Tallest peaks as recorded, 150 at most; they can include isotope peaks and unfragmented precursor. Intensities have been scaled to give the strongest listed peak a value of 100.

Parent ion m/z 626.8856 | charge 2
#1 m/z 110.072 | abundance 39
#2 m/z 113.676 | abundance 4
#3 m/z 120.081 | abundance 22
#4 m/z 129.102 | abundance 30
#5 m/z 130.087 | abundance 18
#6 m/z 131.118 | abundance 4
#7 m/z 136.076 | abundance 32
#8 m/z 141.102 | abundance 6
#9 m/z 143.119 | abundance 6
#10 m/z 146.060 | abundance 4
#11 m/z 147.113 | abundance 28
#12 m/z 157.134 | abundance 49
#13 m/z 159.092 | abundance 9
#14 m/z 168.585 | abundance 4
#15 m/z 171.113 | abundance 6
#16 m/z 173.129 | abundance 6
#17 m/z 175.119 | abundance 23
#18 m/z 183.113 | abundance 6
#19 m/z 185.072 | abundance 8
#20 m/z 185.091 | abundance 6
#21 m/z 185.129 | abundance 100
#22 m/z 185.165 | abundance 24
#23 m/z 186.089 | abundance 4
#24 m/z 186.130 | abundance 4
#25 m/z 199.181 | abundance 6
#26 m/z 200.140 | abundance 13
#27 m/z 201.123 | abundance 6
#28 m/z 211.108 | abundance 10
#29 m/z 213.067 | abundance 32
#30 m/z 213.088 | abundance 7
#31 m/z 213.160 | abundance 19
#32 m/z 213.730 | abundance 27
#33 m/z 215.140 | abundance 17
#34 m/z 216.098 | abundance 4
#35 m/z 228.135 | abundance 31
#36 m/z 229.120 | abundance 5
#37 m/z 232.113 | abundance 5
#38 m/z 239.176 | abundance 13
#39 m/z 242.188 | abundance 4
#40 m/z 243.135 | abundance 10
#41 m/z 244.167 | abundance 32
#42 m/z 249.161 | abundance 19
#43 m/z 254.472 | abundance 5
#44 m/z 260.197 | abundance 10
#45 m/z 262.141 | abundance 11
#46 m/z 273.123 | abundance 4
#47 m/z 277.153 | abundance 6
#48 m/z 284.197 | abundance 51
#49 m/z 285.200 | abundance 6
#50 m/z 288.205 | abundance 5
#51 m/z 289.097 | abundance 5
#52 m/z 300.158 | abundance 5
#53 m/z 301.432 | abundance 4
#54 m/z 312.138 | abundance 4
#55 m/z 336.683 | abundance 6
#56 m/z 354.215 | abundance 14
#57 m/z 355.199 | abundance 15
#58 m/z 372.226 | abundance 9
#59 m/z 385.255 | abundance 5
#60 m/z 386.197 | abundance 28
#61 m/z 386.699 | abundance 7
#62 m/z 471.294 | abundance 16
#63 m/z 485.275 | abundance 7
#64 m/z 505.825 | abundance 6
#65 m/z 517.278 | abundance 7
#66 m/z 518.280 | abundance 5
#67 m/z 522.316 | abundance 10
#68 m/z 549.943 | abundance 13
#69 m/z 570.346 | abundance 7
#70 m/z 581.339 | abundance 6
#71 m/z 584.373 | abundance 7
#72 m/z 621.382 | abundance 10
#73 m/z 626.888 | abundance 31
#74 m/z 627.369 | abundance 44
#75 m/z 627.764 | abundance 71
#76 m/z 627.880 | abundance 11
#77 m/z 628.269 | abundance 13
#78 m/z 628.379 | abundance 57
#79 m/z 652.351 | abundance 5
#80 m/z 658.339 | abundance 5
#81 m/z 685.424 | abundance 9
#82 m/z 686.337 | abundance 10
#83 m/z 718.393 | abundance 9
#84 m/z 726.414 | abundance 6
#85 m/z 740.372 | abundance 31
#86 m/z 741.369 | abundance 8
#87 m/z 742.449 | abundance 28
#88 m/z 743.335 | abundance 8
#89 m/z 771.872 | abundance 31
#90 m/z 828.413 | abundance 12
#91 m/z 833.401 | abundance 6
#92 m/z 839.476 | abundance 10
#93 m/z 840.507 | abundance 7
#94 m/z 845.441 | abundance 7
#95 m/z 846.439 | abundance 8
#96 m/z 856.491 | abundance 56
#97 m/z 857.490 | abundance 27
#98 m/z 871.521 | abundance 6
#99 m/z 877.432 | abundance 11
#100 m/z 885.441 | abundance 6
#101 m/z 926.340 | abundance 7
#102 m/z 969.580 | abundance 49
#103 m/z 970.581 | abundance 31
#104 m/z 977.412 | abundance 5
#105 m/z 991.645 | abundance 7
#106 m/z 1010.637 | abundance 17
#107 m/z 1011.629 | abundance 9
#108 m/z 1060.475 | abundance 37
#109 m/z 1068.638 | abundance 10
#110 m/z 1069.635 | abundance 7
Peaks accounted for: {"147.113": "y1 +K", "244.167": "y2 +P", "372.226": "y3 +Q", "471.294": "y4 +V", "584.373": "y5 +L", "685.424": "y6 +T", "742.449": "y7 +G", "856.491": "y8 +N", "969.580": "y9 +L", "1068.638": "y10 +V", "185.129": "b2 +AL", "284.197": "b3 +V", "129.102": "y1-H2O", "130.087": "y1-NH3", "354.215": "y3-H2O", "355.199": "y3-NH3", "157.134": "a2", "626.888": "parent++", "186.130": "b2 M+1", "285.200": "b3 M+1", "857.490": "y8 M+1", "970.581": "y9 M+1", "1069.635": "y10 M+1"}
Candidate sequences:
  ALVLNGTLVQPK (99%)
Matched intensity: 37% | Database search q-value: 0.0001 | Stretches of unproven order: A1-L2

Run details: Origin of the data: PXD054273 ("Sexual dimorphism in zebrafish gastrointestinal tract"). The sample material stems from Danio rerio. Conditions of this sample: material: gastrointestinal tract. The proteins were cleaved with trypsin. MS instrument: Q Exactive HF | fragmentation: HCD.